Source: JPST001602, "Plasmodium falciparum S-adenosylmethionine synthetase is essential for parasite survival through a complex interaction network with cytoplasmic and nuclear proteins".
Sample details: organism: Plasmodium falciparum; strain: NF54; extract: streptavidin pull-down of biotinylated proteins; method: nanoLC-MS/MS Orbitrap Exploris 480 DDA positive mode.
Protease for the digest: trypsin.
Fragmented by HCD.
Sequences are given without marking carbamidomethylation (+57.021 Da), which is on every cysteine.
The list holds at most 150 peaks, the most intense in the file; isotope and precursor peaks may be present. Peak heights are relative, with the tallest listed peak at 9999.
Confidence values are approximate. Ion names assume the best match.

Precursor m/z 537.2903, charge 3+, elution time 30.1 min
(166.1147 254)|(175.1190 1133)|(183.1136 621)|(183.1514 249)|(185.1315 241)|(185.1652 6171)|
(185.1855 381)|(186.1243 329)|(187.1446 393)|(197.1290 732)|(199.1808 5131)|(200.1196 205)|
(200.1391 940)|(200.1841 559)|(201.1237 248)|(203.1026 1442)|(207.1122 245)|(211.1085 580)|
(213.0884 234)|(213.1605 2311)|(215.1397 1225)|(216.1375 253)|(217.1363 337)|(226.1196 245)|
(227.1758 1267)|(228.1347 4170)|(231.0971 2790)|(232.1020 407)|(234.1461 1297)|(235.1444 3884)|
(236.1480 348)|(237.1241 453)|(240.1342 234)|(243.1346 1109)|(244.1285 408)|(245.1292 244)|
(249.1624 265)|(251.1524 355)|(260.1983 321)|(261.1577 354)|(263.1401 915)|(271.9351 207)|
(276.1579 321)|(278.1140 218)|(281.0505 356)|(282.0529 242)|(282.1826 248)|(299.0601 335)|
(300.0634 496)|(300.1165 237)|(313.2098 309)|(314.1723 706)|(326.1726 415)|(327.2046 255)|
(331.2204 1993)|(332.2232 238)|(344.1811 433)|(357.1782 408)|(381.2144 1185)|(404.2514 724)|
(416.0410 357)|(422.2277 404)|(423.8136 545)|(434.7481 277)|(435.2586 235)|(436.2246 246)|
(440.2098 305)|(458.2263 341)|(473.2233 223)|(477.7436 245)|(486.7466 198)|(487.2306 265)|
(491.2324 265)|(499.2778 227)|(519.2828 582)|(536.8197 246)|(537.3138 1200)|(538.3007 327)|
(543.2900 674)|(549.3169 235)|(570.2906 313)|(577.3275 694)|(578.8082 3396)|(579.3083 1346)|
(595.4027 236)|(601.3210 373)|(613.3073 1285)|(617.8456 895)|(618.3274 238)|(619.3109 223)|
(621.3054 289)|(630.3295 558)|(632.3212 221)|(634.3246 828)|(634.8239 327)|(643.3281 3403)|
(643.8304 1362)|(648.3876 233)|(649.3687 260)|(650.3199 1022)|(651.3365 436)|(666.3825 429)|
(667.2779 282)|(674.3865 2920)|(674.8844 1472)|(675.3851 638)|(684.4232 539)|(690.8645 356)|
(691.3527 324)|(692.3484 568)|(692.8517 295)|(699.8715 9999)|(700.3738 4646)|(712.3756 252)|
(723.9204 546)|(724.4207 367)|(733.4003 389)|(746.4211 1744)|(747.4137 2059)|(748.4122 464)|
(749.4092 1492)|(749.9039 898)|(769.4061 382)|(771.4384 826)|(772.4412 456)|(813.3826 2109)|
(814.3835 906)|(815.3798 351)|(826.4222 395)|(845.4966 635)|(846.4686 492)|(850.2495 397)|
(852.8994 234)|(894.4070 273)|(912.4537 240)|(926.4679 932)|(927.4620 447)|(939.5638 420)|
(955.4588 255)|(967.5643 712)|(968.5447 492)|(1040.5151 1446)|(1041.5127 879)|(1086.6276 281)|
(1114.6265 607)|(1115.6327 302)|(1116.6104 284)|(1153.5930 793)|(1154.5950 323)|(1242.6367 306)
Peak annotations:
199.18: a2
200.18: a2 isotope
227.18: b2
276.16: y2
404.25: y3
519.28: y4
650.32: y5
666.38: b6-H2O
692.35: y11^2
692.85: y11^2 isotope
813.38: y6
814.38: y6 isotope
815.38: y6 2nd isotope
926.47: y7
1040.52: y8
1041.51: y8 isotope
1153.59: y9
1154.60: y9 isotope
Top candidate: LITEINIYMDKEK (99%)
Mods: none | Elemental formula: C72H120N16O23S | Backbone bonds with an ion: 9 of 12 | Residues the ladder does not order: T3-E4, E12-K13
Probably mixed in: LNVPFNQLK/2 at m/z 536.81, with b2 228.13, y2 260.20, b3 327.20, y5 649.37, y6 746.42, y7 845.50